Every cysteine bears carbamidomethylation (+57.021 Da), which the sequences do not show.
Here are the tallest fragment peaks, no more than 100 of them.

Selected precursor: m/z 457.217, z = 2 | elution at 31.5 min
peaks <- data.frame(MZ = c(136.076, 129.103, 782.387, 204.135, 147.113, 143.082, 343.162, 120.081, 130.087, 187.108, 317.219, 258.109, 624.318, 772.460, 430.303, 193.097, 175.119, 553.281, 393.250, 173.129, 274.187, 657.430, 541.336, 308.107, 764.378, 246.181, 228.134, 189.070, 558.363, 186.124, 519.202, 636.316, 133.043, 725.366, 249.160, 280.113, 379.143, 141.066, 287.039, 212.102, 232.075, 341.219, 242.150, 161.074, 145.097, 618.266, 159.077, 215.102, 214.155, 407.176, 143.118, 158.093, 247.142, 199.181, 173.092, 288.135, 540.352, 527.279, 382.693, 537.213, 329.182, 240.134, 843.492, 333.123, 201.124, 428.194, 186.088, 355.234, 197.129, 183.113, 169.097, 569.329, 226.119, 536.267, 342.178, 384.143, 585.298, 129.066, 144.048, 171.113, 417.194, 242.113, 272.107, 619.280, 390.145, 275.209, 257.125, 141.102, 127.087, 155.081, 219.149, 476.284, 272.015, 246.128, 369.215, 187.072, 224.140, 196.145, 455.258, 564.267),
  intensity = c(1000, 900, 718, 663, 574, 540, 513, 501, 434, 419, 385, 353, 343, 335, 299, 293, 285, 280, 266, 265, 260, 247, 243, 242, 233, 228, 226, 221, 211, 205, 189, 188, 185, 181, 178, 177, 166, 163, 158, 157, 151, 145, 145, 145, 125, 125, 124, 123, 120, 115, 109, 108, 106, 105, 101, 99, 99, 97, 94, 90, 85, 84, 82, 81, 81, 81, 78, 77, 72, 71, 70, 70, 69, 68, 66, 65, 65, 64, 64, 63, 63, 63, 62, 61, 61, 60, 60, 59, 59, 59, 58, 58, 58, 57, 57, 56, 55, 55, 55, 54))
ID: MGTACFVK
ID confidence: confident
Chemical formula: C39H64N10O11S2
Share of listed intensity explained: 31%
Backbone bonds with an ion: 7 of 7
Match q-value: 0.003
Cleavage: one end was not made by the enzyme
Order not shown by the fragments: none
Peak assignments:
129.103: y1-H2O
782.387: y7
147.113: y1
120.081: imm F
130.087: y1-NH3
624.318: y5
553.281: y4
393.250: y3
764.378: y7-H2O
246.181: y2
189.070: b2
133.043: imm C(cam)
725.366: y6
379.143: internal ACF
161.074: a2
407.176: internal CFV
382.693: y7-H2O++
333.123: internal TAC
272.107: b3-H2O
390.145: internal GTAC

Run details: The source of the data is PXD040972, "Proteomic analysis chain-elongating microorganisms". Experimental condition: organism: Clostridium kluyveri-dominated enrichment culture; material: cell pellet; medium: mineral medium. The proteins underwent trypsin digestion. The instrument was Q Exactive, and the fragmentation method was HCD.